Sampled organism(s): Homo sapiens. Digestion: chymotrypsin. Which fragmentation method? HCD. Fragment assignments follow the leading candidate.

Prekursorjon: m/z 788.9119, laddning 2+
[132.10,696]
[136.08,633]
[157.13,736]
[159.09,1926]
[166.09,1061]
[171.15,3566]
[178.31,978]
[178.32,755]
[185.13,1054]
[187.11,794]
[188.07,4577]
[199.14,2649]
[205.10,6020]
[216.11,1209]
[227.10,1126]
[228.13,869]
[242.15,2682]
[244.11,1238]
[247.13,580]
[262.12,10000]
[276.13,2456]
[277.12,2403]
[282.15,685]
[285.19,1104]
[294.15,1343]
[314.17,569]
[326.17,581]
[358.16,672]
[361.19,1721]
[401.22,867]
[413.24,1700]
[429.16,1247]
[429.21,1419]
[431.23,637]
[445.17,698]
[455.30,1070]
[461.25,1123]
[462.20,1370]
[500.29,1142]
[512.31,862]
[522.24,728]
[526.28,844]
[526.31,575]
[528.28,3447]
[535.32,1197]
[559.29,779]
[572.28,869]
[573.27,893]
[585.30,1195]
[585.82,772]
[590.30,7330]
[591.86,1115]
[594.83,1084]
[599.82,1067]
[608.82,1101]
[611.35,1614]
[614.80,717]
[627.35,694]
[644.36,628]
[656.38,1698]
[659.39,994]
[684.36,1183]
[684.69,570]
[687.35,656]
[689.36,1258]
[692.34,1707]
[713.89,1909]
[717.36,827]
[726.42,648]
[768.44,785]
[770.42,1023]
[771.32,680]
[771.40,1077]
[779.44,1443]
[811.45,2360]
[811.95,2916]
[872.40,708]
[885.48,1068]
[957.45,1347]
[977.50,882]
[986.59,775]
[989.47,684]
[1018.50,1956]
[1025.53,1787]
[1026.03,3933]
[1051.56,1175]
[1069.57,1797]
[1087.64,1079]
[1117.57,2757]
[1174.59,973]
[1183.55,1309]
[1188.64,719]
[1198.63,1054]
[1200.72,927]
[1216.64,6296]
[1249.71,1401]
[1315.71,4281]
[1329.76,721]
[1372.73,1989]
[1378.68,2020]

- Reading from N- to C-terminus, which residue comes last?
  Residue: tryptophan (W).

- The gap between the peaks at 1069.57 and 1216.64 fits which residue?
  The interval measures 147.07 and matches phenylalanine (F), residue mass 147.07.

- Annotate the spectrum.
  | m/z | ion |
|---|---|
| 205.10 | y1 |
| 262.12 | y2 |
| 361.19 | y3 |
| 692.34 | y6 |
| 1378.68 | y12 |
| 199.14 | b2 |
| 455.30 | b4 |
| 659.39 | b6 |
| 885.48 | b8 |
| 1069.57 | b10 |
| 1216.64 | b11 |
| 608.82 | b11^2+ |
| 1315.71 | b12 |
| 1372.73 | b13 |
| 244.11 | y2-H2O |
| 770.42 | b7-H2O |
| 771.40 | b7-NH3 |
| 1051.56 | b10-H2O |
| 526.28 | b10-H2O^2+ |
| 1198.63 | b11-H2O |
| 599.82 | b11-H2O^2+ |
| 171.15 | a2 |
| 1188.64 | a11 |
| 282.15 | PPS internal |
| 429.21 | PPSF internal |
| 431.23 | PSFV internal |
| 461.25 | KQGF internal |
| 462.20 | QGFE internal |
| 528.28 | PPSFV internal |
| 585.30 | PPSFVG internal |
| 159.09 | imm(W) |

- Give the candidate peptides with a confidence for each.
  VVKQGFEPPSFVGW
P(correct): 99%

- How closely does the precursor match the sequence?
  Theory gives m/z 788.9116; the error is then +0.4 ppm.